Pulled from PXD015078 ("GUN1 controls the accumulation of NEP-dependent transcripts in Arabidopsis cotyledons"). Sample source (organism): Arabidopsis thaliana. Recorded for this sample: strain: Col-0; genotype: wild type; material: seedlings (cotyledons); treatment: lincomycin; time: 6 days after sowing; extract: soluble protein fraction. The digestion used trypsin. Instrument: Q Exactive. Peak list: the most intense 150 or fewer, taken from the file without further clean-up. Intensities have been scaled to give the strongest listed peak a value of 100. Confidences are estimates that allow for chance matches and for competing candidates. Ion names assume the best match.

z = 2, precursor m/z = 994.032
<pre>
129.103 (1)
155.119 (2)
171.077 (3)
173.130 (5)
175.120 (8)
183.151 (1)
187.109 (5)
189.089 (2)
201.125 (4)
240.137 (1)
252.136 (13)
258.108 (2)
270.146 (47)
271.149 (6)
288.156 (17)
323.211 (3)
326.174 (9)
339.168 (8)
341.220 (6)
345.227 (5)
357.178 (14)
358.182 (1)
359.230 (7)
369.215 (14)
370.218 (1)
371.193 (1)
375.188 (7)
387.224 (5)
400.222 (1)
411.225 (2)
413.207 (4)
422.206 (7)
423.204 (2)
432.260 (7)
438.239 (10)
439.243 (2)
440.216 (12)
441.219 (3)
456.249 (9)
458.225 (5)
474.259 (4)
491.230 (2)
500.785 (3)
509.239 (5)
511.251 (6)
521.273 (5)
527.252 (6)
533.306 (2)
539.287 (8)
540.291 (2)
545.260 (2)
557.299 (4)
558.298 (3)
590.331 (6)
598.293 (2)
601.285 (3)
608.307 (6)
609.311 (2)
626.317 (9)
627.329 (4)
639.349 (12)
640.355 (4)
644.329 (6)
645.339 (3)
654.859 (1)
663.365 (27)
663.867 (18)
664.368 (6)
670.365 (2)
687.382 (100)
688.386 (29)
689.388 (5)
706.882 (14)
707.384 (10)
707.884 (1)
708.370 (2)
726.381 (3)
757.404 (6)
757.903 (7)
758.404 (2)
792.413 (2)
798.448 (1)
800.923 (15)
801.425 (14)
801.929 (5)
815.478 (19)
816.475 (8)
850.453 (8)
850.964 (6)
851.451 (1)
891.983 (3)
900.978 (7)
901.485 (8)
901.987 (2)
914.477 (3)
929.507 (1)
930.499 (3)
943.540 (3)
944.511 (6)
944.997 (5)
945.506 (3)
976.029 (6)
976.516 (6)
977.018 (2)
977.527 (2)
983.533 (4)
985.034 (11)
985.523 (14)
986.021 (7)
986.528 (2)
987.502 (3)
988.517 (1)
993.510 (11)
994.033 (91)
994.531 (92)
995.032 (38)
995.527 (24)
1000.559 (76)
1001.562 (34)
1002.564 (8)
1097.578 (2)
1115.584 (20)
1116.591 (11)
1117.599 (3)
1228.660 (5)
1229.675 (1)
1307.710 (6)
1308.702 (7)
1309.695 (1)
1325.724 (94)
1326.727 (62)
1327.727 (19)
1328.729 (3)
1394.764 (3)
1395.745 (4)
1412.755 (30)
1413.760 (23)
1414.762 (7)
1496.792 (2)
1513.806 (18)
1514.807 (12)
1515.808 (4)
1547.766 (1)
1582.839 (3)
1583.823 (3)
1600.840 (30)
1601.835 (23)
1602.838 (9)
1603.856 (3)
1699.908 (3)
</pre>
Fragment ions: 175.120 [y1 +R]; 345.227 [y3 +GL]; 432.260 [y4 +S]; 533.306 [y5 +T]; 590.331 [y6 +G]; 687.382 [y7 +P]; 815.478 [y8 +K]; 943.540 [y9 +Q]; 1000.559 [y10 +G]; 500.785 [y10(2+)]; 1115.584 [y11 +D]; 1228.660 [y12 +I]; 1325.724 [y13 +P]; 663.365 [y13(2+)]; 1412.755 [y14 +S]; 706.882 [y14(2+)]; 1513.806 [y15 +T]; 757.404 [y15(2+)]; 1600.840 [y16 +S]; 800.923 [y16(2+)]; 1699.908 [y17 +V]; 850.453 [y17(2+)]; 900.978 [y18(2+) +T]; 187.109 [b2 +VS]; 288.156 [b3 +T]; 387.224 [b4 +V]; 474.259 [b5 +S]; 987.502 [b10]; 798.448 [y8-17]; 983.533 [y10-17]; 1097.578 [y11-18]; 1307.710 [y13-18]; 1308.702 [y13-17]; 654.859 [y13-17(2+)]; 1395.745 [y14-17]; 1496.792 [y15-17]; 1582.839 [y16-18]; 1583.823 [y16-17]; 792.413 [y16-17(2+)]; 891.983 [y18-18(2+)]; 270.146 [b3-18]; 369.215 [b4-18]; 456.249 [b5-18]; 557.299 [b6-18]; 644.329 [b7-18]; 359.230 [a4]; 985.034 [precursor-18(2+)]; 985.523 [precursor-17(2+)]; 994.033 [precursor(2+)]; 171.077 [int. ST-18]; 173.130 [int. TV-28]; 189.089 [int. ST]; 201.125 [int. TV]; 326.174 [int. PID]; 375.188 [int. STVS]; 413.207 [int. SPID]; 511.251 [int. PIDGQ]; 639.349 [int. PIDGQK]; 271.149 [b3-18 iso1]; 370.218 [b4-18 iso1]; 558.298 [b6-18 iso1]; 640.355 [int. PIDGQK iso1]; 663.867 [y13(2+) iso1]; 664.368 [y13(2+) iso2]; 688.386 [y7 iso1]; 689.388 [y7 iso2]; 707.384 [y14(2+) iso1]; 707.884 [y14(2+) iso2]; 757.903 [y15(2+) iso1]; 758.404 [y15(2+) iso2]; 801.425 [y16(2+) iso1]; 801.929 [y16(2+) iso2]; 816.475 [y8 iso1]; 901.485 [y18(2+) iso1]; 901.987 [y18(2+) iso2]; 986.021 [precursor-17(2+) iso1]; 986.528 [precursor-17(2+) iso2]; 994.531 [precursor(2+) iso1]; 995.032 [precursor(2+) iso2]; 995.527 [precursor(2+) iso3]; 1001.562 [y10 iso1]; 1002.564 [y10 iso2]; 1116.591 [y11 iso1]; 1117.599 [y11 iso2]; 1309.695 [y13-17 iso1]; 1326.727 [y13 iso1]; 1327.727 [y13 iso2]; 1328.729 [y13 iso3]; 1413.760 [y14 iso1]; 1414.762 [y14 iso2]; 1514.807 [y15 iso1]; 1515.808 [y15 iso2]; 1601.835 [y16 iso1]; 1602.838 [y16 iso2]
First choice: VSTVSTSPIDGQKPGTSGLR
Conf.: firm
Modified residues: none
Explained intensity: 86%
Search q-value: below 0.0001
Measured neutral mass: 1986.049 Da